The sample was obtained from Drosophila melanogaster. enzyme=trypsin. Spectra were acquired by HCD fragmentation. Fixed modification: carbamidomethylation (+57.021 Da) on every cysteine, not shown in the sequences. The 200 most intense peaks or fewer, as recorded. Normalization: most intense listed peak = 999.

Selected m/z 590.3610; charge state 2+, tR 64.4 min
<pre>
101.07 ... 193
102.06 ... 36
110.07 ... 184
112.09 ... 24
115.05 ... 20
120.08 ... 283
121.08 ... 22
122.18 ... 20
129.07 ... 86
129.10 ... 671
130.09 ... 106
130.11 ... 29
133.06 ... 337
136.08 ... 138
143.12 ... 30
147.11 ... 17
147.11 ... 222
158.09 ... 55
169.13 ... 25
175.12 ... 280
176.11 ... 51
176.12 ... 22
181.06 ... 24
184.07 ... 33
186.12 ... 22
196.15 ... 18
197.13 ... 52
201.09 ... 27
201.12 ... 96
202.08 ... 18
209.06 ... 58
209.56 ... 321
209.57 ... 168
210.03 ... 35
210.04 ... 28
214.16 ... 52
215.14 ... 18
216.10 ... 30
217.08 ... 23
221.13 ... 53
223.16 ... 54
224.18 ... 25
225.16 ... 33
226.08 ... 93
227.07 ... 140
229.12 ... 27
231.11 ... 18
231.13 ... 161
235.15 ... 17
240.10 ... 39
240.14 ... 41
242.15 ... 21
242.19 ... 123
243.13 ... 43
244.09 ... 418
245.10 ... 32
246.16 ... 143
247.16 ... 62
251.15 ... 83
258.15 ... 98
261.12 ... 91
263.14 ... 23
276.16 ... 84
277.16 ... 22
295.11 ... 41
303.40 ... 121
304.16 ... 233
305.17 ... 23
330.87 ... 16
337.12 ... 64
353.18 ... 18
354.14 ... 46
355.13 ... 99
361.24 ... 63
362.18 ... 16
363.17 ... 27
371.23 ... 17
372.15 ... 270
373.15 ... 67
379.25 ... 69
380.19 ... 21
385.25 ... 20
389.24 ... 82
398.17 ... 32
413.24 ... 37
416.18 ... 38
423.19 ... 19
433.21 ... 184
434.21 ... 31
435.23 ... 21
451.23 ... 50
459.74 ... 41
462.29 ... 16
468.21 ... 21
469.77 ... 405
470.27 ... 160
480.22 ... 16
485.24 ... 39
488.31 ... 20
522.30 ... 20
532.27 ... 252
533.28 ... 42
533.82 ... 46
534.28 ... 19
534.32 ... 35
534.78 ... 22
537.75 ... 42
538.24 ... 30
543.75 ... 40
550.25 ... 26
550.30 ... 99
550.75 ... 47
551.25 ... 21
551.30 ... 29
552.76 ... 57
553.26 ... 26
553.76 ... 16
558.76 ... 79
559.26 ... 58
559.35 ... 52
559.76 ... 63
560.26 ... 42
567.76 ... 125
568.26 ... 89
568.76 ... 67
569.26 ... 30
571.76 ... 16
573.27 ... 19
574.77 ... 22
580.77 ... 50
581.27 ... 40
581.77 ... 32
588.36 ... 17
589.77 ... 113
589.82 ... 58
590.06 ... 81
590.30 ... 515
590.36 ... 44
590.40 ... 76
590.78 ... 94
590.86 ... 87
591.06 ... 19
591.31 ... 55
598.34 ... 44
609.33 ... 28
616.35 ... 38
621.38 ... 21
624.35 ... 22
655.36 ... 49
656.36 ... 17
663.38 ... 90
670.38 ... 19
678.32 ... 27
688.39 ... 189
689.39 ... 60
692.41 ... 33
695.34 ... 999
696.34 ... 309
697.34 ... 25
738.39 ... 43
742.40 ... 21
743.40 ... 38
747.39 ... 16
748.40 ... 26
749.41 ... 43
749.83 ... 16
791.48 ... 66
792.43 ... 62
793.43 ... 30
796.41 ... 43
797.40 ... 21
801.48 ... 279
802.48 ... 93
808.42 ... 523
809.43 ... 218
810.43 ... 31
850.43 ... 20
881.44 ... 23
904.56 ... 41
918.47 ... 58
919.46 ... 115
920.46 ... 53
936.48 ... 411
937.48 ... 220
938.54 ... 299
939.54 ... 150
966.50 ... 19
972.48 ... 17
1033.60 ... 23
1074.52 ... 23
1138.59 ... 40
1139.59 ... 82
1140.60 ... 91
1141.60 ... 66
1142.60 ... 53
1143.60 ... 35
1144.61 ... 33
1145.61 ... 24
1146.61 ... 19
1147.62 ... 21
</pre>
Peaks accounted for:
147.11 y1
276.16 y2
389.24 y3
488.31 y4
559.35 y5
688.39 y6
801.48 y7
938.54 y8
469.77 y8^2
533.82 y9^2
242.19 b2
379.25 b3
621.38 b5
692.41 b6
791.48 b7
904.56 b8
129.10 y1-18
130.09 y1-17
258.15 y2-18
371.23 y3-18
670.38 y6-18
224.18 b2-18
225.16 b2-17
361.24 b3-18
590.36 p^2
362.18 int(HIE-18)
380.19 int(HIE)
413.24 int(IEAV)
451.23 int(HIEA)
102.06 immonium E
110.07 immonium H
130.11 y1-18 isotope
470.27 y8^2 isotope
534.32 y9^2 isotope
689.39 y6 isotope
802.48 y7 isotope
939.54 y8 isotope
Likeliest peptide: LKHIEAVLEK
Confidence: 0.99
Formula: C54H94N14O15
Theoretical neutral mass: 1178.7023 Da
Error: +4.4 ppm
Cleavages seen: 9 of 9
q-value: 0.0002
From protein: Mitochondrial proton/calcium exchanger protein (Letm1, P91927)
Protein positions: 772-781
Precursor neutral mass: 1178.707 Da
Further peaks fit a co-eluting peptide: DQQIYVEER (2+), giving y1 175.12, b2 244.09, y2 304.16, b3 372.15, y3 433.21, b4 485.24, y4 532.27, y5 695.34, y6 808.42, y7 936.48